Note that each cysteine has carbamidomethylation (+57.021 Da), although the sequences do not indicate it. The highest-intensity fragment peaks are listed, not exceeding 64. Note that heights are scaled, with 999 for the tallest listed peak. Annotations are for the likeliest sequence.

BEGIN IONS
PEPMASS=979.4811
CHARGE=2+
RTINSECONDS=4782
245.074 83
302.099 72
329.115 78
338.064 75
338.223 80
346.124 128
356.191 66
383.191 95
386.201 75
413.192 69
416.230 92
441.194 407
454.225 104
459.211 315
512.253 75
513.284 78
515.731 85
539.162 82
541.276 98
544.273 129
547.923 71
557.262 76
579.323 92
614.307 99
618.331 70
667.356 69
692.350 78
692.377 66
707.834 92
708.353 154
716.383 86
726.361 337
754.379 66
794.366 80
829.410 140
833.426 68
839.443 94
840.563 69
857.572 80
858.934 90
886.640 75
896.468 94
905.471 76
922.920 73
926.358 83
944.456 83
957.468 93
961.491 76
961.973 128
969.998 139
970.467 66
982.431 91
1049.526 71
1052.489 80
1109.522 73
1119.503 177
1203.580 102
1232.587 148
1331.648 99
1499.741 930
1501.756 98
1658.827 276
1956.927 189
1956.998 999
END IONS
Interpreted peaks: 245.074 b2; 346.124 b3; 356.191 internal-NLQ; 441.194 b4-H2O; 459.211 b4; 541.276 internal-PAVIC; 708.353 b7-H2O; 716.383 y6; 726.361 b7; 839.443 b8; 970.467 prec-H2O++; 1109.522 b10-H2O; 1119.503 y9; 1232.587 y10; 1331.648 y11; 1499.741 y13
Potential peptides:
#1 DETLPAVICQDVDNLQK	0.90
Mods: only the fixed ones
Elemental formula: C82H136N22O31S
Precursor mass error: +0.7 ppm
Cleavages seen: 7 of 16
From protein: Nucleoporin 58 (NUP58, A0AAA9SB14)
Position in protein: 238-254
Residues whose order the peaks leave open: D1-E2, P5-A6, C9-D11, V12-K17

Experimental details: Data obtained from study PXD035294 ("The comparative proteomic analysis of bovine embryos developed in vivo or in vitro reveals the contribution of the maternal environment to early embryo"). The origin of the sample is Bos taurus. The protease used was trypsin. Tandem mass spectra were obtained on timsTOF.